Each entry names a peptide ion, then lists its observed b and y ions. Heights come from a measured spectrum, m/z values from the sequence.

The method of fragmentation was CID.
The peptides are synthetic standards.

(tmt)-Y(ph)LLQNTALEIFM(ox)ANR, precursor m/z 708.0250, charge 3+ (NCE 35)
[289.16,258] "y2"
[327.66,21] "y5++"
[360.20,215] "y3"
[384.20,204] "y6++"
[448.72,75] "y7++"
[473.20,172] "b1"
[505.26,150] "y8++"
[507.23,236] "y4"
[540.78,107] "y9++"
[586.28,268] "b2"
[591.30,204] "y10++"
[648.32,204] "y11++"
[654.30,891] "y5"
[699.37,999] "b3"
[712.35,32] "y12++"
[767.39,505] "y6"
[768.90,247] "y13++"
[825.44,64] "y14++"
[827.43,301] "b4"
[896.43,440] "y7"
[941.47,215] "b5"
[1009.51,193] "y8"
[1042.52,97] "b6"
[1080.55,64] "y9"
[1113.55,107] "b7"
[1181.60,21] "y10"
[1226.64,75] "b8"
[1355.68,54] "b9"
[1468.77,54] "b10"

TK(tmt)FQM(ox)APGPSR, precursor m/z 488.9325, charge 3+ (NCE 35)
[175.12,22] "y1"
[230.16,44] "b2++"
[257.14,176] "y5++"
[292.66,44] "y6++"
[303.69,44] "b3++"
[359.20,55] "y3"
[366.18,77] "y7++"
[367.72,165] "b4++"
[416.23,66] "y4"
[430.21,187] "y8++"
[441.24,395] "b5++"
[459.31,450] "b2"
[476.76,889] "b6++"
[503.74,176] "y9++"
[513.28,999] "y5"
[525.29,44] "b7++"
[553.80,44] "b8++"
[584.32,307] "y6"
[606.38,110] "b3"
[645.84,44] "b10++"
[731.35,198] "y7"
[734.44,44] "b4"
[859.41,11] "y8"
[881.48,11] "b5"
[952.51,44] "b6"

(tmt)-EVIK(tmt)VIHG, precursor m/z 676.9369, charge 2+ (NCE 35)
[213.10,70] "y2"
[326.18,30] "y3"
[359.21,110] "b1"
[425.25,10] "y4"
[448.30,20] "y6++"
[458.28,70] "b2"
[464.82,190] "b4++"
[497.83,20] "y7++"
[514.35,500] "b5++"
[570.89,919] "b6++"
[571.37,470] "b3"
[639.42,999] "b7++"
[782.51,110] "y5"
[895.59,90] "y6"
[928.62,70] "b4"
[994.66,100] "y7"
[1027.69,90] "b5"
[1140.78,210] "b6"

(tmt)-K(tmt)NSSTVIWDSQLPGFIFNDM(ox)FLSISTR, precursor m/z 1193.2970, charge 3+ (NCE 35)
[363.20,53] "y3"
[438.27,26] "b4++"
[476.28,26] "y4"
[538.33,105] "b6++"
[563.31,131] "y5"
[587.43,26] "b1"
[594.87,105] "b7++"
[600.29,26] "y10++"
[673.82,26] "y11++"
[676.40,105] "y6"
[687.91,53] "b8++"
[701.47,26] "b2"
[730.37,53] "y12++"
[745.42,421] "b9++"
[788.50,131] "b3"
[823.47,53] "y7"
[832.41,53] "y14++"
[852.97,683] "b11++"
[875.54,105] "b4"
[880.94,526] "y15++"
[909.51,999] "b12++"
[937.48,237] "y16++"
[958.04,79] "b13++"
[970.50,184] "y8"
[976.58,131] "b5"
[986.55,79] "b14++"
[1001.51,53] "y17++"
[1045.02,158] "y18++"
[1060.08,263] "b15++"
[1075.65,210] "b6"
[1085.53,158] "y9"
[1102.54,946] "y19++"
[1116.63,289] "b16++"
[1199.57,53] "y10"
[1247.18,53] "b18++"
[1252.12,53] "y21++"
[1301.65,79] "y22++"
[1304.69,210] "b19++"
[1346.64,315] "y11"
[1352.18,105] "y23++"
[1374.81,158] "b8"
[1378.21,79] "b20++"
[1395.69,79] "y24++"
[1439.21,79] "y25++"
[1451.75,105] "b21++"
[1459.72,158] "y12"
[1489.84,105] "b9"
[1496.23,53] "y26++"
[1508.29,368] "b22++"
[1551.80,131] "b23++"
[1576.87,105] "b10"
[1606.79,79] "y13"
[1608.35,184] "b24++"
[1663.81,53] "y14"
[1702.39,105] "b26++"
[1704.93,105] "b11"
[1760.87,946] "y15"
[1818.02,342] "b12"
[1873.95,79] "y16"

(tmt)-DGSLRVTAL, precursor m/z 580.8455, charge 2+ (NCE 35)
[345.20,799] "b1"
[380.24,110] "y7++"
[429.26,40] "b6++"
[479.78,60] "b7++"
[489.25,50] "b3"
[515.30,120] "b8++"
[559.36,160] "y5"
[602.33,40] "b4"
[759.47,10] "y7"
[816.49,999] "y8"

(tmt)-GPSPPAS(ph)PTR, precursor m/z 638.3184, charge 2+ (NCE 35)
[276.17,10] "y2"
[287.19,50] "b1"
[373.22,599] "y3"
[403.18,10] "y7++"
[446.70,50] "y8++"
[471.28,190] "b3"
[495.23,20] "y9++"
[540.22,90] "y4"
[568.33,60] "b4"
[611.25,60] "y5"
[708.31,40] "y6"
[736.42,50] "b6"
[805.36,999] "y7"
[892.39,30] "y8"
[903.42,30] "b7"
[989.45,40] "y9"
[1101.52,40] "b9"

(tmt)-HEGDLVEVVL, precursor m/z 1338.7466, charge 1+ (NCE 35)
[496.27,60] "b2"
[553.29,20] "b3"
[668.32,370] "b4"
[781.40,180] "b5"
[880.47,340] "b6"
[1009.52,579] "b7"
[1108.58,869] "b8"
[1207.65,999] "b9"

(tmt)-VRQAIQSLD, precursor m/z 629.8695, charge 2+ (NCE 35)
[247.13,20] "y2"
[329.24,60] "b1"
[334.16,30] "y3"
[342.72,50] "b4++"
[399.26,70] "b5++"
[462.22,20] "y4"
[463.29,280] "b6++"
[465.75,30] "y8++"
[485.34,50] "b2"
[506.81,999] "b7++"
[563.35,769] "b8++"
[575.30,20] "y5"
[613.40,50] "b3"
[684.44,50] "b4"
[797.52,160] "b5"
[925.58,140] "b6"
[930.50,40] "y8"
[1012.61,90] "b7"

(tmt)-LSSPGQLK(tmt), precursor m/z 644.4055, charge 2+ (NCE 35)
[343.25,320] "b1"
[376.28,340] "y1"
[386.25,30] "y5++"
[429.77,20] "y6++"
[430.29,330] "b2"
[473.28,30] "y7++"
[489.36,330] "y2"
[517.32,509] "b3"
[614.37,80] "b4"
[617.42,90] "y3"
[671.39,40] "b5"
[674.44,90] "y4"
[771.49,999] "y5"
[799.45,170] "b6"
[858.52,290] "y6"
[912.54,190] "b7"
[945.56,629] "y7"

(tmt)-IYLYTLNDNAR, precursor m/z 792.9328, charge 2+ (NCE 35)
[246.16,10] "y2"
[343.25,519] "b1"
[360.20,589] "y3"
[475.23,50] "y4"
[506.32,529] "b2"
[589.27,120] "y5"
[619.40,549] "b3"
[702.35,140] "y6"
[782.46,240] "b4"
[803.40,270] "y7"
[883.51,270] "b5"
[966.46,579] "y8"
[996.60,140] "b6"
[1079.55,420] "y9"
[1110.64,110] "b7"
[1225.67,729] "b8"
[1242.61,999] "y10"
[1339.71,60] "b9"
[1410.75,120] "b10"

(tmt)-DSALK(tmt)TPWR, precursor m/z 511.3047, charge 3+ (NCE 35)
[175.12,180] "y1"
[229.63,10] "y3++"
[345.20,260] "b1"
[432.23,40] "b2"
[458.25,130] "y3"
[458.78,40] "y5++"
[487.31,430] "b5++"
[503.27,90] "b3"
[515.32,160] "y6++"
[537.83,869] "b6++"
[550.84,90] "y7++"
[559.30,50] "y4"
[586.36,60] "b7++"
[594.36,779] "y8++"
[616.35,40] "b4"
[679.40,999] "b8++"

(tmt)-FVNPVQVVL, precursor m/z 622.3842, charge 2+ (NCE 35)
[231.17,31] "y2"
[458.30,140] "y4"
[557.37,999] "y5"
[590.35,31] "b3"
[786.47,31] "b5"
[914.53,62] "b6"
[1013.60,94] "b7"

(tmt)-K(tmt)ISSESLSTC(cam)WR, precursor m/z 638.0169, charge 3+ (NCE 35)
[294.22,241] "b1++"
[350.76,190] "b2++"
[361.20,86] "y2"
[394.28,327] "b3++"
[437.79,241] "b4++"
[502.31,947] "b5++"
[521.23,103] "y3"
[545.83,999] "b6++"
[587.43,138] "b1"
[602.37,672] "b7++"
[606.77,103] "y10++"
[622.28,413] "y4"
[645.89,310] "b8++"
[696.41,172] "b9++"
[700.51,52] "b2"
[709.31,551] "y5"
[776.43,327] "b10++"
[787.54,34] "b3"
[822.39,190] "y6"
[869.47,276] "b11++"
[874.58,17] "b4"
[909.42,413] "y7"
[1003.62,52] "b5"
[1038.47,103] "y8"
[1090.65,34] "b6"
[1125.50,155] "y9"
[1203.73,17] "b7"
[1212.53,207] "y10"
[1325.62,103] "y11"

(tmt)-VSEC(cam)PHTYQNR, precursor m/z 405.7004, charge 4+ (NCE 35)
[175.12,17] "y1"
[289.16,152] "y2"
[290.65,17] "y4++"
[305.82,34] "y7+++"
[329.24,34] "b1"
[341.17,85] "y5++"
[359.16,34] "y8+++"
[409.70,34] "y6++"
[416.27,186] "b2"
[417.22,169] "y3"
[458.23,999] "y7++"
[470.23,102] "b6++"
[520.76,51] "b7++"
[538.24,135] "y8++"
[545.31,85] "b3"
[580.28,34] "y4"
[602.29,34] "b8++"
[602.76,390] "y9++"
[681.33,51] "y5"